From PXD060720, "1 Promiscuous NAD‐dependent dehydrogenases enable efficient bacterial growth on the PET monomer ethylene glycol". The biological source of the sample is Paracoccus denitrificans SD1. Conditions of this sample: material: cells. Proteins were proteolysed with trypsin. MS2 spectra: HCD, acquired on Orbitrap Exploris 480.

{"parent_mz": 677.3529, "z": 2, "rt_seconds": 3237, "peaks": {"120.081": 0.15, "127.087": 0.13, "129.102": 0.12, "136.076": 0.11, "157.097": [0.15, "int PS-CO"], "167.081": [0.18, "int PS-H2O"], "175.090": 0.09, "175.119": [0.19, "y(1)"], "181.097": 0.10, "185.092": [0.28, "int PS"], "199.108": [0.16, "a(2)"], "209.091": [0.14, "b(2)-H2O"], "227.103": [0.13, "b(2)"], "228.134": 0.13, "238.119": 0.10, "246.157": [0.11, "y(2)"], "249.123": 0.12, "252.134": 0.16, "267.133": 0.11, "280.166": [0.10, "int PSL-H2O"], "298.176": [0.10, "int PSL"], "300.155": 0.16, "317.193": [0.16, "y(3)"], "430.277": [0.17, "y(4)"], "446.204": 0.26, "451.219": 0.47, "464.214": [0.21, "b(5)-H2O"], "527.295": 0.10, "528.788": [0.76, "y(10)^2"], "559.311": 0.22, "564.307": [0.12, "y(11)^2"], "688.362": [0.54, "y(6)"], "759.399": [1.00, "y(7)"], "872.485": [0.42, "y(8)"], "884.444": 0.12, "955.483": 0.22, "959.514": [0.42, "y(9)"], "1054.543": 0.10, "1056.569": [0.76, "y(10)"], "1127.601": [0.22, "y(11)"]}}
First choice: EPAPSLAEEIAAR [0.99]
Mods: none | Molecular formula: C58H96N16O21 | Precursor mass error: -1.7 ppm | Share of listed intensity explained: 68% | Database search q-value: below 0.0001 | Protein: Transcriptional regulator, GntR family (Pden_0318, A1AYT8) | Location: 6-18 | Species: Paracoccus denitrificans